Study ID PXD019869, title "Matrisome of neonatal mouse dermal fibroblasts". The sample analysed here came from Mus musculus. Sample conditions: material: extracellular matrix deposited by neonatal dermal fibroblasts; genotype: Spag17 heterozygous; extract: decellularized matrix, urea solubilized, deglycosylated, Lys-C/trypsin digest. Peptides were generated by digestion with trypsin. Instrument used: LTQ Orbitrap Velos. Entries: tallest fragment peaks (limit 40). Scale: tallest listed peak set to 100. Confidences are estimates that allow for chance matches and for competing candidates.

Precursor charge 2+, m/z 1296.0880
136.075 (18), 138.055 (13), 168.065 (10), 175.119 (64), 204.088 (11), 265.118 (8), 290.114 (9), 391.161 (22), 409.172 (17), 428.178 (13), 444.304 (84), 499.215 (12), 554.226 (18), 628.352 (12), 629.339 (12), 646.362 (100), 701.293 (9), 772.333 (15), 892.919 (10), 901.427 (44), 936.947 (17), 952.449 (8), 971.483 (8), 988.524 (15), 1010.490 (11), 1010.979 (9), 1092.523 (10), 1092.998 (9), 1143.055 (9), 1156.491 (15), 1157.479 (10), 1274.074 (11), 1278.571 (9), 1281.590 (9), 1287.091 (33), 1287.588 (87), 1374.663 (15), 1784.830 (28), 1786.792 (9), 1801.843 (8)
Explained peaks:
136.08  imm. Y
175.12  y1
265.12  YT internal
290.11  b3-H2O
391.16  b4-H2O
409.17  b4
428.18  YTY internal
444.30  y3
499.22  PSNEA internal
554.23  b5-H2O
628.35  y5-H2O
629.34  y5-NH3
646.36  y5
701.29  b6-H2O
772.33  b7-H2O
892.92  y15-NH3++
901.43  y15++
936.95  y16++
971.48  y8-NH3
988.52  y8
1287.09  prec-H2O++
1287.59  prec-NH3++
1784.83  y15-NH3
1801.84  y15
Likeliest peptide: GSYTYFAPSNEAWENLDSDIRR
Confidence in the match: 0.90
Molecular formula: C114H163N31O39
Monoisotopic mass: 2590.1724 Da
Precursor mass error: -4.2 ppm
Share of listed intensity explained: 80%
Bond coverage: 7 of 21
Source protein: Periostin (Postn, Q62009)
Protein positions: 132-153
Protein's organism: Mus musculus